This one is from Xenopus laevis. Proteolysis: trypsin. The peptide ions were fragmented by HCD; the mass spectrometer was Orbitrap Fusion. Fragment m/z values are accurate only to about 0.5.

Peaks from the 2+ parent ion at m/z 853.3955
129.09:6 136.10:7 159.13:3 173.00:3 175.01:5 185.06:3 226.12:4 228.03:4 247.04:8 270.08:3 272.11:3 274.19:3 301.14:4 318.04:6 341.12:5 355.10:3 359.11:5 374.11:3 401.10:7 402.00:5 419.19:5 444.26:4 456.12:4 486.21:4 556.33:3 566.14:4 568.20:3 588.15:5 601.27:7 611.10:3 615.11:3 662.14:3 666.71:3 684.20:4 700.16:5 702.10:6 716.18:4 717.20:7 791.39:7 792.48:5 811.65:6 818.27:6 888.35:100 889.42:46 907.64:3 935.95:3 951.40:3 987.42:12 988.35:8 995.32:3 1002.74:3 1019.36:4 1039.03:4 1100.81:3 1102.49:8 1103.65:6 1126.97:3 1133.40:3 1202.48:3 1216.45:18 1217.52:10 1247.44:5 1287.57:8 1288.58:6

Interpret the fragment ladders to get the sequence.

In neutral form, the 2+ precursor at m/z 853.3955 has a mass of 1704.776 Da.

The y ions, taken from the C-terminus, build up from water plus a proton (19.018):
y1 175.01: +155.99 = R
y2 274.19: +99.18 = V
y4 566.14: +291.95 = a mass that would fit E + Y
y6 791.39: +225.25 = a mass that would fit K/Q + P
y7 888.35: +96.96 = P
y8 987.42: +99.07 = V
y9 1102.49: +115.07 = D
y10 1216.45: +113.96 = N
y11 1287.57: +71.12 = A
How far from the last y ion to MH+? 418.21 = a stretch that the mass alone does not identify

b ladder as read from the N-terminus, with a proton (1.007) as the base:
b2 247.04: +246.03 = a mass that would fit D + M, or F + V, or M(+15.99) + V
b3 318.04: +71.00 = A
b4 419.19: +101.15 = T
b ion 818.27: +399.08 = a stretch that the mass alone does not identify

What the steps support is (246.03 Da)ATANDVP(225.25 Da)(291.95 Da)VR; they leave the rest open.

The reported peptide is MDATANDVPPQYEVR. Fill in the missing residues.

The gap of 246.03 is MD, calculated 246.067.
The gap of 225.25 is PQ, calculated 225.111.
The gap of 291.95 is YE, calculated 292.106.
Its calculated mass is 1704.778 Da, and the precursor gives 1704.776.

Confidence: 0.99
Fragment assignments: imm. Y 136.10, y1 175.01, b2 247.04, y2 274.19, b3 318.04, b4-H2O 401.10, b4 419.19, y4 566.14, b7-NH3 702.10, y6 791.39, y6 iso1 792.48, b8 818.27, y7 888.35, y7 iso1 889.42, y8 987.42, y8 iso1 988.35, b10-NH3 995.32, y9 1102.49, y9 iso1 1103.65, y10 1216.45, y10 iso1 1217.52, y11 1287.57, y11 iso1 1288.58